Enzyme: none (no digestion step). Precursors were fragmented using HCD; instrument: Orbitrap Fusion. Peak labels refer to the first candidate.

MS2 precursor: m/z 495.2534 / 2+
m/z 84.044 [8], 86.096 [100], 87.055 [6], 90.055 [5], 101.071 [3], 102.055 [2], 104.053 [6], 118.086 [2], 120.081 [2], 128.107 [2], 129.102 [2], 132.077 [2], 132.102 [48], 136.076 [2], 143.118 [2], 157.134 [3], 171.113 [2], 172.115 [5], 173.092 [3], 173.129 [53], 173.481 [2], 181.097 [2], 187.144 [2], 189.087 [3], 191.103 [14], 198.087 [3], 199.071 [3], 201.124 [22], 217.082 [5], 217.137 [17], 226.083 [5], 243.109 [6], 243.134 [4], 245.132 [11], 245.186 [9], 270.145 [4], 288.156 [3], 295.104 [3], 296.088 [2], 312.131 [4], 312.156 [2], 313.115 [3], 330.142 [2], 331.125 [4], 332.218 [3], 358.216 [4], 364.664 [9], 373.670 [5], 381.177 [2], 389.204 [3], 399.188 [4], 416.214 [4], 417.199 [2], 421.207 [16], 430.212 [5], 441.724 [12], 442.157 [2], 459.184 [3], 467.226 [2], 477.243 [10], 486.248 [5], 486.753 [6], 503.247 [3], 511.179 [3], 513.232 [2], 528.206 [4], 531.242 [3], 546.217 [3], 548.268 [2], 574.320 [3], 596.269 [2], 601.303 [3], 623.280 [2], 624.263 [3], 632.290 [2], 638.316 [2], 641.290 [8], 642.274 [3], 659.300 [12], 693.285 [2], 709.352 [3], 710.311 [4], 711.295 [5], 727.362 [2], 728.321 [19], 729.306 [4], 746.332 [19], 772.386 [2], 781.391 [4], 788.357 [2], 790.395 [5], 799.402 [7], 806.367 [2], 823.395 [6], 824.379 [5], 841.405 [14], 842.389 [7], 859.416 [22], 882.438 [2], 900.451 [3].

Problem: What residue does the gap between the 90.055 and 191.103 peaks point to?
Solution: The gap comes to 101.048. The residue that fits is threonine (T), residue mass 101.048.

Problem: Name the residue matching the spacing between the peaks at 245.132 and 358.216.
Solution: The spacing of 113.084 matches leucine or isoleucine (L/I), whose residue mass is 113.084.

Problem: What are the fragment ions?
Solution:
m/z 90.055: y1+ +A
m/z 191.103: y2+ +T
m/z 389.204: y4+ +PT
m/z 503.247: y6+ +GG
m/z 632.290: y7+ +E
m/z 245.132: b2+ +ML
m/z 358.216: b3+ +L
m/z 601.303: b6+ +EGG
m/z 799.402: b8+ +PT
m/z 900.451: b9+ +T
m/z 173.092: y2-H2O+
m/z 727.362: y8-H2O+
m/z 781.391: b8-H2O+
m/z 882.438: b9-H2O+
m/z 217.137: a2+
m/z 486.248: parent-H2O++
m/z 84.044: imm(E-H2O)
m/z 86.096: imm(L/I)
m/z 102.055: imm(E)
m/z 104.053: imm(M)

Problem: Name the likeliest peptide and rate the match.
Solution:
1. MLLEGGPTTA	99%
Apparently also in the isolation window: SLSENQSLL (2+), giving y1+ 132.102, b2+ 201.124, y2+ 245.186, b3+ 288.156, y3+ 332.218, b4+ 417.199, b5+ 531.242, y5+ 574.320, b6+ 659.300, b7+ 746.332, y7+ 790.395, b8+ 859.416